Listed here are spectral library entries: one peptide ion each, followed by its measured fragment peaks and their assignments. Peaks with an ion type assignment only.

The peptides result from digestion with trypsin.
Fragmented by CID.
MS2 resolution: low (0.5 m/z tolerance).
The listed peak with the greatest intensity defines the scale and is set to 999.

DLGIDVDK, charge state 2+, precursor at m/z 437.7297
201.08 315 a2
229.07 207 b2
286.19 38 b3
380.38 27 y7++
399.21 55 b4
428.65 149 prec-H2O++
476.32 140 y4
589.36 66 y5
646.43 999 y6
647.29 47 y6 iso1
Conf.: 99%

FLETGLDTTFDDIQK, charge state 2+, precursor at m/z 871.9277
390.30 73 b3
491.41 72 b4
503.39 192 y4
530.46 66 b5-H2O
548.41 117 b5
618.33 296 y5
633.59 108 a6
643.47 217 b6-H2O
644.59 63 b6-H2O iso1
661.52 289 b6
662.66 120 b6 iso1
677.48 71 y12++
733.08 130 y13-H2O++
742.04 283 y13++
765.50 473 y6
776.50 209 b7
777.52 79 b7 iso1
863.11 70 prec-H2O++
960.57 122 b9-H2O
967.62 438 y8
968.66 247 y8 iso1
978.54 133 b9
1064.55 111 y9-H2O
1082.66 999 y9
1083.68 418 y9 iso1
1195.86 318 y10
1196.83 60 y10 iso1
1240.80 97 b11
1252.80 430 y11
1253.75 249 y11 iso1
1353.80 532 y12
1354.85 218 y12 iso1
1464.90 83 y13-H2O
1482.89 154 y13
1483.91 89 y13 iso1
1596.79 87 b14
1597.90 73 b14 iso1
Conf.: 99%